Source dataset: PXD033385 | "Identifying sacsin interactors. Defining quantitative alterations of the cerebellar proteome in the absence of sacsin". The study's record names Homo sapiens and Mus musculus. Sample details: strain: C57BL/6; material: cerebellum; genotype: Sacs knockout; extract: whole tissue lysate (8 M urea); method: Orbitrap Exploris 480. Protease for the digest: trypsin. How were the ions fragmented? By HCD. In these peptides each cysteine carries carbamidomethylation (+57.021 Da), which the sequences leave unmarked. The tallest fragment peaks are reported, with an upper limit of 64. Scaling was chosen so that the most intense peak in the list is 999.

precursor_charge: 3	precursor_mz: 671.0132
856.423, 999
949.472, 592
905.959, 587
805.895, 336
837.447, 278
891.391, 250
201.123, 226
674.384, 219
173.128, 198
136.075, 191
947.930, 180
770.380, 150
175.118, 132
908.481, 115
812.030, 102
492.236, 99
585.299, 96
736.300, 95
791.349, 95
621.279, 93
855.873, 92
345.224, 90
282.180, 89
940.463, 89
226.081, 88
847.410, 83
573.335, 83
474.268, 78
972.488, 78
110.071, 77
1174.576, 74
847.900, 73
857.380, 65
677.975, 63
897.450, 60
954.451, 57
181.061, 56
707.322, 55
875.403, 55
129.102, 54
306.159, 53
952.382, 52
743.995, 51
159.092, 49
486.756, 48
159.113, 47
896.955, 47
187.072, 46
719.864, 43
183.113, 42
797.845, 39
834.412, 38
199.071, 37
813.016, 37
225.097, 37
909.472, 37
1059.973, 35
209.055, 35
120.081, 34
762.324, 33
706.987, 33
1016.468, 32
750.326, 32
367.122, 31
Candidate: LSVTATRENMAYTVEGIR [very strong]
Modifications: none
Molecular formula: C85H143N25O29S
Calculated mass: 2010.0204 Da
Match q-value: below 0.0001
Source protein: Cytochrome b-c1 complex subunit 2, mitochondrial (Uqcrc2, Q9DB77)
Observed mass: 2010.018 Da
Residues the ladder does not order: T6-N9, T13-V14, G16-I17
Annotated peaks: 136.08 = Y immonium, 173.13 = a2, 175.12 = y1, 183.11 = b2-18, 187.07 = int. EG, 201.12 = b2, 282.18 = b3-18, 345.22 = y3, 474.27 = y4, 486.76 = b9^2, 674.38 = y6, 770.38 = y13^2, 805.90 = y14^2, 837.45 = y7, 847.41 = y15-18^2, 847.90 = y15-17^2, 856.42 = y15^2, 896.96 = y16-18^2, 897.45 = y16-17^2, 905.96 = y16^2, 908.48 = y8, 940.46 = y17-18^2, 949.47 = y17^2, 1174.58 = b11